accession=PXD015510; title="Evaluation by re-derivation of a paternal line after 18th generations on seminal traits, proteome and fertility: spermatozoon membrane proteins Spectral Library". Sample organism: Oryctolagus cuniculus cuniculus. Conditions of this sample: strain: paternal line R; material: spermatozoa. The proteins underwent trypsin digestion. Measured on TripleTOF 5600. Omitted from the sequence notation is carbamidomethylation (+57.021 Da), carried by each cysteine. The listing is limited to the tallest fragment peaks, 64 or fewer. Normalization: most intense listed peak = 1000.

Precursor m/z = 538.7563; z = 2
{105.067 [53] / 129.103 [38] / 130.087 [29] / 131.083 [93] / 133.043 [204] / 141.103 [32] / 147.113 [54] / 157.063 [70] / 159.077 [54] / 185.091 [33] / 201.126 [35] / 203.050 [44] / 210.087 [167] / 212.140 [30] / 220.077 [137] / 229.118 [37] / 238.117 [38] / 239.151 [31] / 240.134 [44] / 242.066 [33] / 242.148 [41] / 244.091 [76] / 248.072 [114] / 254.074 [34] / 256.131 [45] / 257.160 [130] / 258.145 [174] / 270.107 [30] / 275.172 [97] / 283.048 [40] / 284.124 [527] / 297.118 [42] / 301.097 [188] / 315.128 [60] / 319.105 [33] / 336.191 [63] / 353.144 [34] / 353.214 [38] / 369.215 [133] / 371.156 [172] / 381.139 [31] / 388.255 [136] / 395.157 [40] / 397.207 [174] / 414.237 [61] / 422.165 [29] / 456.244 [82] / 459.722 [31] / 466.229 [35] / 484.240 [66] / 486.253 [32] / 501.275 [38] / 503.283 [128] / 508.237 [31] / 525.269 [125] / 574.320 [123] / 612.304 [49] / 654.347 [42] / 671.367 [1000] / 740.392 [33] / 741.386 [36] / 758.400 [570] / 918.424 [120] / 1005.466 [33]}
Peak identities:
147.113	y1 +K
275.172	y2 +Q
388.255	y3 +L
503.283	y4 +D
574.320	y5 +A
671.367	y6 +P
336.191	y6++
758.400	y7 +S
918.424	y8 +C
459.722	y8++
1005.466	y9 +S
159.077	b2 +AS
319.105	b3 +C
129.103	y1-H2O
130.087	y1-NH3
257.160	y2-H2O
258.145	y2-NH3
486.253	y4-NH3
654.347	y6-NH3
740.392	y7-H2O
741.386	y7-NH3
301.097	b3-H2O
131.083	a2
185.091	internal SP
220.077	internal SC-CO
229.118	internal DL
238.117	internal SPA-H2O
242.148	internal LQ
248.072	internal SC
256.131	internal SPA
284.124	internal PAD
371.156	internal SPAD
397.207	internal PADL
525.269	internal PADLQ
133.043	imm C(cam)
Sequence: ASCSPADLQK
Certainty: 99%
PTMs: only the fixed ones
Calculated monoisotopic mass: 1075.4968 Da
Error: +1.1 ppm
Intensity explained: 77%
Bonds covered: 9 of 9
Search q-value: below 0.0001
Taxon: Oryctolagus cuniculus
Measured neutral mass: 1075.498 Da
Stretches of unproven order: none